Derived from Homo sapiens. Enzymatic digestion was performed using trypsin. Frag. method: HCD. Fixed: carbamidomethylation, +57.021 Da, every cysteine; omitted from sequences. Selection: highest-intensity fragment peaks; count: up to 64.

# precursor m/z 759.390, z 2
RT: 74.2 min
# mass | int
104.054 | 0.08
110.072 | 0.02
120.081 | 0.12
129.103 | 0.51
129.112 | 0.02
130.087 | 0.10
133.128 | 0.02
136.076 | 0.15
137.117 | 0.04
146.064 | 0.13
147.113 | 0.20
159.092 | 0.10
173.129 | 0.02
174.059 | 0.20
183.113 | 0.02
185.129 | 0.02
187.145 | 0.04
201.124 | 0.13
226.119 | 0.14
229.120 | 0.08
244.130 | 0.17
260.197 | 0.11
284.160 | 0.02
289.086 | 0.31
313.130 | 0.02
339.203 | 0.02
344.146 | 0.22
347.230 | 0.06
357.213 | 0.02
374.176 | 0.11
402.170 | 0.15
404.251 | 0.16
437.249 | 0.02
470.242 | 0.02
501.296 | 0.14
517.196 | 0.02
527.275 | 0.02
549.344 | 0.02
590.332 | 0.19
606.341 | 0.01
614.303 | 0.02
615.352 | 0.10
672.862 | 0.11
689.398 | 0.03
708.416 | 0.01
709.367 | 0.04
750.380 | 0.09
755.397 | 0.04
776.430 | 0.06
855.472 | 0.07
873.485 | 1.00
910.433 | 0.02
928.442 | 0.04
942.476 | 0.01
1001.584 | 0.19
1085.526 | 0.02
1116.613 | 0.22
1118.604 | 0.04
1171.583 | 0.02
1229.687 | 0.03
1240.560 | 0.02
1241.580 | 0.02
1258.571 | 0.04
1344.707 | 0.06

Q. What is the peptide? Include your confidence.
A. (+42.01)-MDLDKPSVWGSLK, probability 99%

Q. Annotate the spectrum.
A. 147.113 [y1], 260.197 [y2], 347.230 [y3], 404.251 [y4], 590.332 [y5], 689.398 [y6], 776.430 [y7], 873.485 [y8], 437.249 [y8++], 1001.584 [y9], 501.296 [y9++], 1116.613 [y10], 1229.687 [y11], 615.352 [y11++], 1344.707 [y12], 672.862 [y12++], 174.059 [b1], 289.086 [b2], 402.170 [b3], 517.196 [b4], 928.442 [b8], 1258.571 [b11], 129.103 [y1-H2O], 130.087 [y1-NH3], 855.472 [y8-H2O], 606.341 [y11-H2O++], 910.433 [b8-H2O], 1240.560 [b11-H2O], 146.064 [a1], 374.176 [a3], 750.380 [precursor-H2O++], 173.129 [int(SL-CO)], 183.113 [int(SL-H2O)], 201.124 [int(SL)], 229.120 [int(DL)], 244.130 [int(DK)], 284.160 [int(PSV)], 344.146 [int(DLD)], 357.213 [int(LDK)], 470.242 [int(PSVW)], 104.054 [imm. M], 159.092 [imm. W]

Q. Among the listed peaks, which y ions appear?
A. y1, y2, y3, y4, y5, y6, y7, y8, y9, y10, y11 and y12.

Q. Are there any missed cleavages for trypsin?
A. No.